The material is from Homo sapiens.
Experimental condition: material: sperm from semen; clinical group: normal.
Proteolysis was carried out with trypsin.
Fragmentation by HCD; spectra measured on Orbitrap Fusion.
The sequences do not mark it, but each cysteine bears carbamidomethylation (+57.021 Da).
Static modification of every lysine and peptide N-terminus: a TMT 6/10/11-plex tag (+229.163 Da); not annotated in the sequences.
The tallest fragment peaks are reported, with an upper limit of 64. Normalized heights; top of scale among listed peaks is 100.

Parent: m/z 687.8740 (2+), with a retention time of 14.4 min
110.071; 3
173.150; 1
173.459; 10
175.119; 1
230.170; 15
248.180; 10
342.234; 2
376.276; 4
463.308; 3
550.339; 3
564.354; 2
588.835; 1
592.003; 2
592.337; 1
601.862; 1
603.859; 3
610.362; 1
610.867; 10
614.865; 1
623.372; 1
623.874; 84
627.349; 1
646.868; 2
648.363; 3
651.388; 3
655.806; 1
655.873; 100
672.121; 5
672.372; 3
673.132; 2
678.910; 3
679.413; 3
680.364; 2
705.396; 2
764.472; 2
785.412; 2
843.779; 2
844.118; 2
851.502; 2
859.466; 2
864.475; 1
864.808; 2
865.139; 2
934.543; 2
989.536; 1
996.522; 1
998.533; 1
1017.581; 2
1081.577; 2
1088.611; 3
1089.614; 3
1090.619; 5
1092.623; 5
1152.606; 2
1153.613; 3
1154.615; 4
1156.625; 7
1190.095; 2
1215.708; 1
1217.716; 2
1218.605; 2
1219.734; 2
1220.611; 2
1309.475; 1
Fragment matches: y1 376.276, y2 463.308, y3 550.339, y4 651.388, y5 764.472, y6 851.502, y7 998.533, y7-CH4SO 934.543, precursor-CH4SO^2 655.873, whole tag 230.170
Assignment: M[Oxidation]M[Oxidation]SLTSSK
Assignment confidence: 90%
PTMs: oxidation on M1 and oxidation on M2
Molecular formula: C51[13C]8H105N11[15N]2O19S2
Matched intensity: 37%
Bond coverage: 7 of 7
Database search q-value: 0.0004
Protein: Serine protease HTRA1 (HTRA1, Q92743)
Protein positions: 387-394
Organism: Homo sapiens
Order taken from the database: none